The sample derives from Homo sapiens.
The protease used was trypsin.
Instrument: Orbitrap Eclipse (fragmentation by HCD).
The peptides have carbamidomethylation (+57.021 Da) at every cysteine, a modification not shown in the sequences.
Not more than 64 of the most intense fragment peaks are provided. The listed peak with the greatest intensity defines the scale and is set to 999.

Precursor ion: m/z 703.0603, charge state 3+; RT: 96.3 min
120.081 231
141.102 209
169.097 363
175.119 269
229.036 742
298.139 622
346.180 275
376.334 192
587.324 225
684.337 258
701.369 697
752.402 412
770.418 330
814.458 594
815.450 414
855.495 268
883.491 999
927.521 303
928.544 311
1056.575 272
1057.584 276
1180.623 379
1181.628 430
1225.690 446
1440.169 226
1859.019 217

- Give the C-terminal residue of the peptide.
  Arginine (R).

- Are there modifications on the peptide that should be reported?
  No, nothing to report.

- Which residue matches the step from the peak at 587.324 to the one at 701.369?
  The observed gap, 114.045, agrees with the residue mass of asparagine (N), 114.043.

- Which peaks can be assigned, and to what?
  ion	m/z
b8	883.491
y6	701.369
PAE internal	298.139
y7	814.458
b11 13C	1181.628
b7-18	752.402
b11	1180.623
PA internal	169.097
b7	770.418
y8	927.521
y9 13C	1057.584
y3	346.180
y9	1056.575
y1	175.119
a8	855.495
y6-17	684.337
b2-17(2+)	120.081
y5	587.324
PA-28 internal	141.102

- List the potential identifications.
  VRQDLASLPAELINQIGNR, probability 0.99

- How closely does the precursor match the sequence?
  Error in ppm: +2.1 (calculated m/z 703.0588).

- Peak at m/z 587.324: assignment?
  What appears at m/z 587.324 is y5, namely the last 5 residues (QIGNR), charge 1+.

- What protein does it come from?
  Nucleus accumbens-associated protein 1 (NACC1, Q96RE7), residues 336 to 354.